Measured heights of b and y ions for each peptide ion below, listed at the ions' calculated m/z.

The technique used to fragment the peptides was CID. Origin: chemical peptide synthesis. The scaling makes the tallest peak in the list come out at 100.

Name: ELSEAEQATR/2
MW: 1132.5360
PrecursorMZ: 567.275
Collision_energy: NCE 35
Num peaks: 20
175.119 18 y1
243.134 12 b2
276.167 41 y2
330.166 7 b3
338.175 2 y6++
347.204 55 y3
402.696 5 y7++
446.212 36 y8++
459.209 15 b4
475.262 80 y4
502.754 9 y9++
530.246 17 b5
604.305 98 y5
659.288 8 b6
675.342 100 y6
787.347 16 b7
804.385 27 y7
858.384 10 b8
891.417 71 y8
959.432 10 b9

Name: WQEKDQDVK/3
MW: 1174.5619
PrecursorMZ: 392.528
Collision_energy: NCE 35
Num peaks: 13
147.113 3 y1
246.181 69 y2
315.145 7 b2
344.158 3 b5++
361.208 1 y3
366.698 2 y6++
431.219 16 y7++
444.188 1 b3
465.701 100 b7++
489.267 3 y4
495.249 10 y8++
515.235 2 b8++
604.294 1 y5

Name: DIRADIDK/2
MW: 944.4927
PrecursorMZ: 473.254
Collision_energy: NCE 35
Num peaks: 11
147.113 5 y1
262.140 5 y2
359.198 2 y6++
375.224 21 y3
385.219 1 b3
415.740 100 y7++
456.257 8 b4
561.288 2 y5
571.283 26 b5
684.367 12 b6
799.394 19 b7

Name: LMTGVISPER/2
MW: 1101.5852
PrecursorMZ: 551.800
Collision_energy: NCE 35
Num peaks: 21
175.119 6 y1
245.132 20 b2
304.162 2 y2
346.180 11 b3
350.703 3 y6++
379.214 2 y7++
401.214 29 y3
403.201 6 b4
429.738 32 y8++
488.246 74 y4
495.258 10 y9++
502.269 48 b5
601.330 100 y5
615.353 40 b6
700.399 10 y6
702.385 15 b7
757.420 21 y7
799.438 2 b8
858.468 82 y8
928.481 3 b9
989.508 3 y9

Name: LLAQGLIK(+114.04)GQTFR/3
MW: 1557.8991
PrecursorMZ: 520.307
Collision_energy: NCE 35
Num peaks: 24
175.119 2 y1
227.175 17 b2
298.213 3 b3
322.187 2 y2
423.235 6 y3
425.730 22 y6++
426.271 12 b4
476.303 10 b8++
482.272 17 y7++
483.293 9 b5
504.814 2 b9++
538.814 3 y8++
551.294 4 y4
567.325 17 y9++
568.843 3 b10++
596.377 8 b6
608.315 19 y5
619.367 1 b11++
631.354 9 y10++
666.873 100 y11++
692.901 4 b12++
709.461 9 b7
723.415 15 y12++
850.453 3 y6

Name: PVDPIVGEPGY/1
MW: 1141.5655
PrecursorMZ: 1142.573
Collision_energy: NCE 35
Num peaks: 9
336.155 2 y3
522.219 6 y5
621.288 22 y6
678.382 5 b7
807.425 100 b8
831.425 20 y8
904.477 4 b9
946.452 3 y9
961.499 10 b10

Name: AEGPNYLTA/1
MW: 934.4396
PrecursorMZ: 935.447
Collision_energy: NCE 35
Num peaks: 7
469.204 4 b5
632.267 29 b6
678.346 15 y6
735.367 50 y7
745.352 100 b7
846.399 62 b8
864.410 2 y8

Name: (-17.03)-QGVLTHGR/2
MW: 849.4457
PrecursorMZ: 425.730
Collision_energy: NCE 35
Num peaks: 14
175.119 6 y1
232.140 38 y2
235.627 15 y4++
268.129 3 b3
292.169 23 y5++
341.703 5 y6++
369.199 91 y3
370.214 17 y7++
381.213 11 b4
470.247 100 y4
482.261 22 b5
583.331 12 y5
619.320 13 b6
676.341 5 b7

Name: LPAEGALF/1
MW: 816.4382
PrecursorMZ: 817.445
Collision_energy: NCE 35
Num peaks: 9
279.170 1 y2
282.181 2 b3
411.224 14 b4
468.245 6 b5
536.271 8 y5
539.282 82 b6
607.309 9 y6
652.366 100 b7
704.361 17 y7

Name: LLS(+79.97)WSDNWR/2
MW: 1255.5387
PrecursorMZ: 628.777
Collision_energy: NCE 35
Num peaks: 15
227.175 13 b2
361.198 12 y2
394.174 14 b3
475.241 14 y3
515.693 4 y7++
572.235 13 y8++
580.253 100 b4
590.268 20 y4
667.285 3 b5
677.300 44 y5
782.312 5 b6
863.379 28 y6
896.355 3 b7
1030.378 53 y7
1082.434 1 b8

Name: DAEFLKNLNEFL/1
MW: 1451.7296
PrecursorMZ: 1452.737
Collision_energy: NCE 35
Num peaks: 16
463.182 26 b4
522.256 5 y4
576.266 76 b5
635.340 2 y5
704.361 43 b6
749.383 5 y6
818.404 76 b7
877.478 81 y7
931.488 100 b8
990.562 50 y8
1045.531 57 b9
1137.630 33 y9
1174.574 67 b10
1266.673 7 y10
1321.642 81 b11
1337.710 21 y11

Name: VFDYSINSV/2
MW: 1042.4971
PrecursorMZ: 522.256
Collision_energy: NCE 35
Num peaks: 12
205.118 29 y2
247.144 14 b2
319.161 71 y3
362.171 27 b3
432.245 33 y4
612.266 20 b5
682.341 14 y6
725.350 100 b6
797.368 24 y7
839.393 39 b7
926.425 39 b8
944.436 4 y8

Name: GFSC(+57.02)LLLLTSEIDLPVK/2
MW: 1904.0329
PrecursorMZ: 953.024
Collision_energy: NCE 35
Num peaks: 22
343.234 45 y3
456.318 27 y4
557.821 9 y10++
565.244 9 b5
571.345 27 y5
614.363 18 y11++
678.328 18 b6
684.429 27 y6
791.412 36 b7
813.472 27 y7
900.504 64 y8
904.496 45 b8
924.513 18 y16++
1001.551 100 y9
1005.544 27 b9
1114.635 73 y10
1227.719 55 y11
1334.702 27 b12
1340.804 27 y12
1449.729 36 b13
1562.813 100 b14
1758.935 18 b16